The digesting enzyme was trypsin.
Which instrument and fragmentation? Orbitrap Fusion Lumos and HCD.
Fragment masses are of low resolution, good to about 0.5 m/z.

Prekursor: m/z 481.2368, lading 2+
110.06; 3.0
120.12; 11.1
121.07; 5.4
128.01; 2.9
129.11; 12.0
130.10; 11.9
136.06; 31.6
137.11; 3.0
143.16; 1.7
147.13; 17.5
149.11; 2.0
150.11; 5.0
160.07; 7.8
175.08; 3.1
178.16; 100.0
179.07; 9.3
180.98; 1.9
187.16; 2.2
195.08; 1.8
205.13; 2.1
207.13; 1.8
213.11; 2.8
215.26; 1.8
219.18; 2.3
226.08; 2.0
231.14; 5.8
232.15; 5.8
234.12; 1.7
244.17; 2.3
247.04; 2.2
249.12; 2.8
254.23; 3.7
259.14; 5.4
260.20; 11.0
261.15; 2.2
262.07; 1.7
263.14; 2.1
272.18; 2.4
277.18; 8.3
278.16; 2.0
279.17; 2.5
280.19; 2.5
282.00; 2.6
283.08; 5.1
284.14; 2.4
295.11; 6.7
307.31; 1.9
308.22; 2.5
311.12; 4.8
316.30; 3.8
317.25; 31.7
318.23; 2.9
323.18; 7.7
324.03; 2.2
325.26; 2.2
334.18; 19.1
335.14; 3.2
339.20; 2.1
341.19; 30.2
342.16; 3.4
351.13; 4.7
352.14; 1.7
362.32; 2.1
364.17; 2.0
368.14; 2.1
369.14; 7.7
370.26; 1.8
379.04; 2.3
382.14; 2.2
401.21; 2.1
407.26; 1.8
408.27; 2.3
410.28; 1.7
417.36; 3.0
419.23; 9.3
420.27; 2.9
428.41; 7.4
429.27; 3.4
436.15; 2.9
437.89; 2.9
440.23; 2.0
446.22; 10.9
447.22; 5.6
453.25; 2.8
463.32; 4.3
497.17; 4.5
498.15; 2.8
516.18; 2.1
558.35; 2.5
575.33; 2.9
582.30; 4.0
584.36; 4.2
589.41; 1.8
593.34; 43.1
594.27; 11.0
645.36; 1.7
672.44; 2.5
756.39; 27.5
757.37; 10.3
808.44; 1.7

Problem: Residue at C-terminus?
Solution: Lysine, i.e. K.

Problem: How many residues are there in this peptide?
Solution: Its length is 7 residues.

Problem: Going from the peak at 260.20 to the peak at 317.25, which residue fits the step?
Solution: A difference of 57.05 is observed; it matches glycine (G), residue mass 57.02.

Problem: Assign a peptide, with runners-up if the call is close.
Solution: [Acetyl]-YYFEGIK (0.85)

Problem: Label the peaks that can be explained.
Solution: a1 (178.16) | y5 (593.34) | y3 (317.25) | imm Y (136.06) | a2 (341.19) | y6 (756.39) | y1 (147.13) | y1-H2O (129.11) | imm F (120.12) | y5 M+1 (594.27) | y2 (260.20) | y4 (446.22) | y6 M+1 (757.37) | b2 (369.14) | b2-H2O (351.13) | y5-H2O (575.33) | b3 (516.18) | b2 M+1 (370.26)

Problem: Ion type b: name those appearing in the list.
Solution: b2 and b3.